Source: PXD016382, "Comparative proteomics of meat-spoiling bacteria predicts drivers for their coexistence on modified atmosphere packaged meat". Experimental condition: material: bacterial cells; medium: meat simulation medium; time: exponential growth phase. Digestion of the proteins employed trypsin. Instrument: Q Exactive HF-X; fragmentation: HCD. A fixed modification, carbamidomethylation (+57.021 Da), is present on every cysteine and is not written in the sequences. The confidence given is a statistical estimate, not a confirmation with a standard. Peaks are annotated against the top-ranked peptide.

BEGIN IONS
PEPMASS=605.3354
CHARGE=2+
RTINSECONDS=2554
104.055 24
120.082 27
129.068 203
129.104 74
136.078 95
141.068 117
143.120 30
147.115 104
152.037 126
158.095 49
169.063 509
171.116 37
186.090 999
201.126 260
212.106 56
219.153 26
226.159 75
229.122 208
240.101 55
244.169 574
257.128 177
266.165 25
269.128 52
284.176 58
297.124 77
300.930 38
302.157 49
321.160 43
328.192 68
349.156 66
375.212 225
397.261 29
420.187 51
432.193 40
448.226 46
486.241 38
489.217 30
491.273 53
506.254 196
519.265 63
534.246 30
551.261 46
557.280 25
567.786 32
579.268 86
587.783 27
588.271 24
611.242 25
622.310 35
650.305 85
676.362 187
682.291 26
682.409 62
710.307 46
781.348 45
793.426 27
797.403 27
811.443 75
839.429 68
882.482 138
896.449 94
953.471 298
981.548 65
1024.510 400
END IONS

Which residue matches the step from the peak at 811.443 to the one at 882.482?
The residue mass of alanine (A) is 71.037, which matches the gap of 71.039.

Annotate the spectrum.
147.115 y1 +K | 284.176 y2 +H | 397.261 y3 +I | 811.443 y7 | 882.482 y8 +A | 981.548 y9 +V | 229.122 b2 +DI | 328.192 b3 +V | 129.104 y1-H2O | 266.165 y2-H2O | 793.426 y7-H2O | 201.126 a2

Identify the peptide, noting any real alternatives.
DIVAEGIDIHK (confidence 99%)

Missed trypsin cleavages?
No missed sites.

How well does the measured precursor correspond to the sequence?
m/z (calc) = 605.3273; error = +13.3 ppm.

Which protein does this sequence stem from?
ABC transporter ATP-binding protein (oppF, A0A1D2KE04, Brochothrix thermosphacta), residues 112 to 122.

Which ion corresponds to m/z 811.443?
m/z 811.443 represents y7, namely the last 7 residues (EGIDIHK), charge 1+.